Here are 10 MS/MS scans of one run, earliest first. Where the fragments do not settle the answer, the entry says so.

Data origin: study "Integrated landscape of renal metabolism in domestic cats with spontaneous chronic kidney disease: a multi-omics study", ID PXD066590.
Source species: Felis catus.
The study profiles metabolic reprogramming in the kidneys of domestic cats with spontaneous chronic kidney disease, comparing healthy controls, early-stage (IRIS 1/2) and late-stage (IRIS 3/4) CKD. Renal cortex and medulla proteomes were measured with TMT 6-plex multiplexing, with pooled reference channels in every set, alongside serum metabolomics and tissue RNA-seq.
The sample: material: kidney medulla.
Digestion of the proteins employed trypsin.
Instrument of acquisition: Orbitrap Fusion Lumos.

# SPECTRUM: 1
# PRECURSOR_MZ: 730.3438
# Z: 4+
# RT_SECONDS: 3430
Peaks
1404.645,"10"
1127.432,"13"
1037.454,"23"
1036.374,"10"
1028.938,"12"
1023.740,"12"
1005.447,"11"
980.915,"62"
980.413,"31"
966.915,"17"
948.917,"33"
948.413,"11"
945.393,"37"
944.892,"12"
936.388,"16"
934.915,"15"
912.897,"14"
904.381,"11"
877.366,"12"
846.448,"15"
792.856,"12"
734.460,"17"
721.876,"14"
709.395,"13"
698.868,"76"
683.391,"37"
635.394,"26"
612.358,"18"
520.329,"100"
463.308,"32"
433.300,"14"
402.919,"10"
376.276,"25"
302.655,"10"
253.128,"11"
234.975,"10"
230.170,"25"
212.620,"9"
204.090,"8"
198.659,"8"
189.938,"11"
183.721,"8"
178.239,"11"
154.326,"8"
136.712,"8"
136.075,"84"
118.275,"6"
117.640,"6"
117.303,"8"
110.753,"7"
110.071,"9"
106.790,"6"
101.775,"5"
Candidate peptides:
* [+229.1629]-M[+15.9949]LADSPPQDHSC[+57.0215]C[+57.0215]SGALYYGSK[+229.1629] 0.90
Matched intensity: 46%; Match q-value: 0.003; Species: Felis catus; Observed mass: 2917.346 Da
Peak identities:
110.071 immonium H
136.075 immonium Y
230.170 tag ion
376.276 y1
463.308 y2
520.329 y3
612.358 b4-CH4SO
683.391 y4
792.856 b12++
846.448 y5
936.388 b15-NH3++
944.892 b15++
980.413 b16++
980.915 b16++ 13C

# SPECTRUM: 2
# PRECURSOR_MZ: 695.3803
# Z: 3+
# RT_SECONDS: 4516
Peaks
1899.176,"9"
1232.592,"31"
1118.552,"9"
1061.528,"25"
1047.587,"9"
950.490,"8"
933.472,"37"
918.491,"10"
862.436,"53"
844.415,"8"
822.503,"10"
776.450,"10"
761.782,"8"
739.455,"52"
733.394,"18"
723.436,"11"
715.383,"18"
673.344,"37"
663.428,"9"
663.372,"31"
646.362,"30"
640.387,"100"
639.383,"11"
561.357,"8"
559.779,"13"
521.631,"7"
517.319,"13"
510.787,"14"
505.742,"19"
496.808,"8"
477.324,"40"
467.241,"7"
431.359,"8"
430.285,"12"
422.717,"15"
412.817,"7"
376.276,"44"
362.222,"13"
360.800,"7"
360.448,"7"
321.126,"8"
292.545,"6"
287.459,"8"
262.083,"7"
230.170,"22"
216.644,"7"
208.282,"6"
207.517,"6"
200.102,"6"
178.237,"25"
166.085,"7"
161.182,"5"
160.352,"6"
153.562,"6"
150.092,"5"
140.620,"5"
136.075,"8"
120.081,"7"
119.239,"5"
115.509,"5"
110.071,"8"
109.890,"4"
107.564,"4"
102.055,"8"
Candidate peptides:
* [+229.1629]-SISESEAQGNLVYTK[+229.1629] 0.99
Matched intensity: 54%; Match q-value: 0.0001; Species: Felis catus; Observed mass: 2083.119 Da
Peak identities:
102.055 immonium E
136.075 immonium Y
200.102 internal AQ
230.170 tag ion
376.276 y1
430.285 b2
477.324 y2
517.319 b3
640.387 y3
646.362 b4
715.383 b5-H2O
733.394 b5
739.455 y4
862.436 b6
933.472 b7
1061.528 b8
1118.552 b9
1232.592 b10

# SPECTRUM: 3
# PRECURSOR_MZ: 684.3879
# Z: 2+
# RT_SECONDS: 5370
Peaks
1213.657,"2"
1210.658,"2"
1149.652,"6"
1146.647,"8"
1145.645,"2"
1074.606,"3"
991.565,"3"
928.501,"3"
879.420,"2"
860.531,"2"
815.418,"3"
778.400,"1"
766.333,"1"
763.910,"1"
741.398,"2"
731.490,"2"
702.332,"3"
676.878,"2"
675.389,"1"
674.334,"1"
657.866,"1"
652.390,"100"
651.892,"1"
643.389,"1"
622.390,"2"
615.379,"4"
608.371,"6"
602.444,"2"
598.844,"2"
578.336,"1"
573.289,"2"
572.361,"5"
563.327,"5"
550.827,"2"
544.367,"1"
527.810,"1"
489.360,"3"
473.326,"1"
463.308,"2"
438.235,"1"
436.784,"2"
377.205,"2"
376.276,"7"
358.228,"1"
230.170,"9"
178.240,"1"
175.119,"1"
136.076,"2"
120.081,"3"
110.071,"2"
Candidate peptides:
* [+229.1629]-M[+15.9949]MEEILK[+229.1629] 0.90
Matched intensity: 65%; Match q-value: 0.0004; Species: Felis catus; Observed mass: 1366.761 Da
Peak identities:
230.170 tag ion
376.276 y1
377.205 b1
489.360 y2
573.289 b3-CH4SO
602.444 y3
652.390 precursor-CH4SO++
675.389 precursor-H2O++
702.332 b4-CH4SO
731.490 y4
766.333 b4
815.418 b5-CH4SO
860.531 y5
879.420 b5
928.501 b6-CH4SO
991.565 y6

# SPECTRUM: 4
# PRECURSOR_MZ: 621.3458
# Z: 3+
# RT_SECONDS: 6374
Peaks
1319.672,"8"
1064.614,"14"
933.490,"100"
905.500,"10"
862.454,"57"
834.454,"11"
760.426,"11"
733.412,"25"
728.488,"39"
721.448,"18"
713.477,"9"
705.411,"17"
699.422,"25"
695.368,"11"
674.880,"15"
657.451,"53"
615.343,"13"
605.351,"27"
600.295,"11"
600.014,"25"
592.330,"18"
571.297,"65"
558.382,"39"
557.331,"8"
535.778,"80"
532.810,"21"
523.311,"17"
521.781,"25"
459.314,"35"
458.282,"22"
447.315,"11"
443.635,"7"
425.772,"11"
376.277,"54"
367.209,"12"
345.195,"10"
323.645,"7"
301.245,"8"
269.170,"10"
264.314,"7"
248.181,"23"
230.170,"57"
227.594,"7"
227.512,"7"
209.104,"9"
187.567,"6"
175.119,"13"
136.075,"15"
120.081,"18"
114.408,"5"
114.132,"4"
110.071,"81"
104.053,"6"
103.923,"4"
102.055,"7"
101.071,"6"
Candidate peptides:
* [+229.1629]-DLFQEAHAVVM[+15.9949]K[+229.1629] 0.99
Matched intensity: 73%; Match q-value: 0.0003; Observed mass: 1861.016 Da
Peak identities:
101.071 immonium Q
102.055 immonium E
104.053 immonium M
110.071 immonium H
120.081 immonium F
209.104 internal AH
230.170 tag ion
345.195 b1
376.277 y1
458.282 b2
459.314 y2-CH4SO
523.311 y2
535.778 b7++
558.382 y3-CH4SO
571.297 b8++
600.014 precursor-CH4SO+++
605.351 b3
615.343 precursor-H2O+++
657.451 y4-CH4SO
705.411 a4
721.448 y4
728.488 y5-CH4SO
733.412 b4
834.454 a5
862.454 b5
905.500 a6
933.490 b6

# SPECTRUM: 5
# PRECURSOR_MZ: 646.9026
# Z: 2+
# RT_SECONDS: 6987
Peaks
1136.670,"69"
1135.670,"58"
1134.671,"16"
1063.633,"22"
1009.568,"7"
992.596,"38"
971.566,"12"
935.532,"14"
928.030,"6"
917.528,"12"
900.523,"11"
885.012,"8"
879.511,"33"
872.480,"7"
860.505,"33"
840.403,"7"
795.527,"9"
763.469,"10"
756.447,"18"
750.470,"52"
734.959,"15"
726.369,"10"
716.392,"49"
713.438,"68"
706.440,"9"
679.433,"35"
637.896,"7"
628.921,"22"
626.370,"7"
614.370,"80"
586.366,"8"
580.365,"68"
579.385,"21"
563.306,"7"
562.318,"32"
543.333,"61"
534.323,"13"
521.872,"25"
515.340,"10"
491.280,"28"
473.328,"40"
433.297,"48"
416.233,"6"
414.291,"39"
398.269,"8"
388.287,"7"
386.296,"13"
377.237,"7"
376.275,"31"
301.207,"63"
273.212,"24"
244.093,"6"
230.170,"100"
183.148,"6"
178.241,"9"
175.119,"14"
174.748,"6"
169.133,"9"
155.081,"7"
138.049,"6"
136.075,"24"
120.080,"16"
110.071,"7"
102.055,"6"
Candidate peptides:
* [+229.1629]-ALEAVFGK[+229.1629] 0.99
Matched intensity: 55%; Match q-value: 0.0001; Observed mass: 1291.791 Da
Peak identities:
102.055 immonium E
120.080 immonium F
230.170 tag ion
273.212 a1
301.207 b1
376.275 y1
386.296 a2
414.291 b2
433.297 y2
515.340 a3
543.333 b3
580.365 y3
614.370 b4
637.896 precursor-H2O++
679.433 y4
713.438 b5
750.470 y5
860.505 b6
879.511 y6
917.528 b7
992.596 y7
Another precursor seems to contribute: [+229.1629]-GEFYNEASNLQVAIR (3+), giving y1 175.119, b2 416.233, y5 586.366, b4 726.369, b5 840.403, y8 900.523, y9 971.566

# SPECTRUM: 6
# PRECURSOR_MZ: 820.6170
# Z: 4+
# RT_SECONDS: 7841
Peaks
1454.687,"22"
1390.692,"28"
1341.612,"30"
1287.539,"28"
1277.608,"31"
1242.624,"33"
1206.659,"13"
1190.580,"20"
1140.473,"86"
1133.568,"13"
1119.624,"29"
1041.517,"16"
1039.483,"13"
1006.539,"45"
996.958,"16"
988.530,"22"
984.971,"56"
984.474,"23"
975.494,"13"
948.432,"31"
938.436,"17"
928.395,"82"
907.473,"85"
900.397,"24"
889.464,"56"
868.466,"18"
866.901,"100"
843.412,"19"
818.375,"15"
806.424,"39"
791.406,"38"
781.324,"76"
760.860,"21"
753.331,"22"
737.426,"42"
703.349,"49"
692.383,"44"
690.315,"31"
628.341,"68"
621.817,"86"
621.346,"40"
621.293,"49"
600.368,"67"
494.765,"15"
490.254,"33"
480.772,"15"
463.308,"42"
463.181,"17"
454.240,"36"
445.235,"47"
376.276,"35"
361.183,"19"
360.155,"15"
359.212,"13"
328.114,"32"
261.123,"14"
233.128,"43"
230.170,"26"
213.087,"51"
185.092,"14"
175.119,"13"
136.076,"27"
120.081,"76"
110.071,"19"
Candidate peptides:
* [+229.1629]-EMMC[+57.0215]FPDFPYPDDYPNYMHHSK[+229.1629] 0.99
Matched intensity: 57%; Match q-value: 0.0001; Species: Felis catus; Observed mass: 3278.439 Da
Peak identities:
110.071 immonium H
120.081 immonium F
136.076 immonium Y
185.092 internal PD-CO
213.087 internal PD
230.170 tag ion
233.128 internal PY-CO
261.123 internal PY
328.114 internal PDD
359.212 b1
360.155 internal FPD
376.276 y1
463.308 y2
490.254 b2
600.368 y3
621.293 b3
621.817 y8++
703.349 y9++
737.426 y4
753.331 a4
760.860 y10++
781.324 b4
818.375 y11++
866.901 y12++
868.466 y5
900.397 a5
928.395 b5
948.432 y13++
996.958 y14++
1140.473 b7
1242.624 y8
1287.539 b8

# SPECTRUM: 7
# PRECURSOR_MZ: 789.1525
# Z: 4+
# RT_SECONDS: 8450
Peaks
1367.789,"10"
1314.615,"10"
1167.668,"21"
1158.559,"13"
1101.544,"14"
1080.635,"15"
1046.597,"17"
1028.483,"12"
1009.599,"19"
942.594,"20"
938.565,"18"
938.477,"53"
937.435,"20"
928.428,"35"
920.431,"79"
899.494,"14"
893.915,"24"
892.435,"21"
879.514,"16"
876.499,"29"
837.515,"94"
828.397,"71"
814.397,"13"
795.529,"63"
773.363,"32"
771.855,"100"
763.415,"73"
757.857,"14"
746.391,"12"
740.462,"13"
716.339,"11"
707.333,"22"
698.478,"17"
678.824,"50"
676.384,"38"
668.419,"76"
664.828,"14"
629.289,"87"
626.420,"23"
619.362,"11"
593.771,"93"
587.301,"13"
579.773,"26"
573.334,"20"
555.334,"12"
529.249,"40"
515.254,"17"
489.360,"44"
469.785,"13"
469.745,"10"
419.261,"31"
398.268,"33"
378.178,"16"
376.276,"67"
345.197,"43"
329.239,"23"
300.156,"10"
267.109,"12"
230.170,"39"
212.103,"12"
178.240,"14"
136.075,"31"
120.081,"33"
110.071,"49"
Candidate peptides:
* [+229.1629]-FVSSSSGGYGSSFAGGLAGSDGLLSGNEK[+229.1629] 0.90
Matched intensity: 22%; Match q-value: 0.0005; Species: Felis catus; Observed mass: 3152.581 Da
Peak identities:
120.081 immonium F
136.075 immonium Y
230.170 tag ion
376.276 y1
619.362 y3
676.384 y4
746.391 y5-NH3
763.415 y5
876.499 y6
938.477 b8
1046.597 y8
1101.544 b9
1158.559 b10
1314.615 b12-H2O

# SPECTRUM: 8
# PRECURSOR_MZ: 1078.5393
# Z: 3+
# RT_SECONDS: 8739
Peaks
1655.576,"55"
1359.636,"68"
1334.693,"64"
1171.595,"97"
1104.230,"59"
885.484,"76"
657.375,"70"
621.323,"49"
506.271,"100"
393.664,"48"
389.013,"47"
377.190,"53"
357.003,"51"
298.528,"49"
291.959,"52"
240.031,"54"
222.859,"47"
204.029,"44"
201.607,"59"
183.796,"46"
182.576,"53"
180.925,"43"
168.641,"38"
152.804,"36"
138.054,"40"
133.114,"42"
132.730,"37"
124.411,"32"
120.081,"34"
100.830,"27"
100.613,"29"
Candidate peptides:
* [+229.1629]-ELGGAIDSGAAYVLEQATSHMGNSTQAAVR 0.60
Observed mass: 3232.596 Da
Peak identities:
657.375 b5
885.484 b7
1171.595 b11
1334.693 b12
1359.636 y13

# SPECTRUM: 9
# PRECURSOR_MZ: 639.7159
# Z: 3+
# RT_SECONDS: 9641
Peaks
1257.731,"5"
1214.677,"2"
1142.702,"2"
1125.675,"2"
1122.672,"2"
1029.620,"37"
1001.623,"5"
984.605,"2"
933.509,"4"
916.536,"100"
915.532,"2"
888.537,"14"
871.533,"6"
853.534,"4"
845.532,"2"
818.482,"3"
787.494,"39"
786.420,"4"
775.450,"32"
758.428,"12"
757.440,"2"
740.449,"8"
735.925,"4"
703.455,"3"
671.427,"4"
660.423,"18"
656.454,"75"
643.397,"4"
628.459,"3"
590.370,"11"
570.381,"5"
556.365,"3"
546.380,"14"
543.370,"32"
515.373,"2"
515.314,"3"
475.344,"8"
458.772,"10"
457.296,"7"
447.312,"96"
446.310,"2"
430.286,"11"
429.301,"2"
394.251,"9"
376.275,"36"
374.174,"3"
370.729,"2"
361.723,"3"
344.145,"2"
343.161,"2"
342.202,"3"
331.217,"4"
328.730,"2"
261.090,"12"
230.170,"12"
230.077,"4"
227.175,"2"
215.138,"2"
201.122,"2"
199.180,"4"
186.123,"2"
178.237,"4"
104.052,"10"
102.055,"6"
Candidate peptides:
* [+229.1629]-NIITSIIDDLDVK[+229.1629] 0.90
Matched intensity: 15%; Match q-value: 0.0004; Species: Felis catus; Observed mass: 1916.126 Da
Peak identities:
230.170 tag ion
376.275 y1
429.301 a2
457.296 b2
475.344 y2
570.381 b3
590.370 y3
671.427 b4
703.455 y4
740.449 b5-H2O
818.482 y5
853.534 b6-H2O
933.509 y6
1214.677 b9

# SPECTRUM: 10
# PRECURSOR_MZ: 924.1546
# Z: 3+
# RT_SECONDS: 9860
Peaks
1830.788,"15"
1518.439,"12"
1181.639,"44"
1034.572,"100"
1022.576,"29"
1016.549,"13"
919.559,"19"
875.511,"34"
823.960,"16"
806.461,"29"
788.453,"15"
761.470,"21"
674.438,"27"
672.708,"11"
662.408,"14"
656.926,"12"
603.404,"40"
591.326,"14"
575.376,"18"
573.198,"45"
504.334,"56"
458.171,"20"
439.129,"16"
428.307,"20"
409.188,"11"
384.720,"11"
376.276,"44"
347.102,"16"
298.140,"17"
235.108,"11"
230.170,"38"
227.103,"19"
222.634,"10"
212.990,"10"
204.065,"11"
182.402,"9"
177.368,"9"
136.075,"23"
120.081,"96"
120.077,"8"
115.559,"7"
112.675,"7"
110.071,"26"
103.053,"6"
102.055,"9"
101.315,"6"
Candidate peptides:
* [+229.1629]-VVFSGSLDFFSDAFFNSAVQK[+229.1629] 0.99
Matched intensity: 62%; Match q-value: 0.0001; Species: Felis catus; Observed mass: 2769.442 Da
Peak identities:
120.081 immonium F
230.170 tag ion
235.108 internal FS
376.276 y1
409.188 internal FFN
428.307 b2
504.334 y2
575.376 b3
603.404 y3
662.408 b4
674.438 y4
761.470 y5
788.453 b6-H2O
806.461 b6
875.511 y6
1022.576 y7
1034.572 b8
1181.639 b9